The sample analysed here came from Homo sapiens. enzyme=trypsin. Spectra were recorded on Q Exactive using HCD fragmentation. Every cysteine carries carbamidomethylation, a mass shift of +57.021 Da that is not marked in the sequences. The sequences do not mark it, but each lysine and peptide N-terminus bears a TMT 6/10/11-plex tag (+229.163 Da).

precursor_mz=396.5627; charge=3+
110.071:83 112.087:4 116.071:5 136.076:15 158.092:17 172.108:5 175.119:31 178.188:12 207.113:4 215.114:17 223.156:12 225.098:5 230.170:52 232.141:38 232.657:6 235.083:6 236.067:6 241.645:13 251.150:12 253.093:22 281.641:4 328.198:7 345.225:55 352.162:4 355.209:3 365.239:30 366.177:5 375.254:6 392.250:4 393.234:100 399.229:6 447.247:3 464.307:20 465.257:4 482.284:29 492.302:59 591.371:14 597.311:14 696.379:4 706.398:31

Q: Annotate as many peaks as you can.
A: 175.12 (y1 +R), 232.14 (y2 +G), 345.23 (y3 +L), 482.28 (y4 +H), 241.65 (y4++), 597.31 (y5 +N[+0.9840]), 696.38 (y6 +V), 393.23 (b1 +Y), 492.30 (b2 +V), 591.37 (b3 +V), 706.40 (b4 +N[+0.9840]), 158.09 (y1-NH3), 215.11 (y2-NH3), 328.20 (y3-NH3), 465.26 (y4-NH3), 365.24 (a1), 464.31 (a2), 223.16 (HL-CO internal), 225.10 (N[+0.9840]H-CO internal), 251.15 (HL internal), 253.09 (N[+0.9840]H internal), 352.16 (VN[+0.9840]H internal), 366.18 (N[+0.9840]HL internal), 110.07 (imm(H)), 112.09 (imm(R-NH3)), 136.08 (imm(Y)), 230.17 (tag ion)

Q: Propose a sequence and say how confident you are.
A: YVVN[+0.9840]HLGR [99%]

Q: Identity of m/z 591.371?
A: Assignment for m/z 591.371: b3, i.e. the first 3 residues (YVV), charge 1+.

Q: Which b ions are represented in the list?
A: b1, b2, b3 and b4.

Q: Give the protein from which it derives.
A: NADH dehydrogenase [ubiquinone] 1 alpha subcomplex subunit 9, mitochondrial (NDUFA9, Q16795), residues 68 to 75.

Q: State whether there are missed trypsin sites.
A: No site was missed.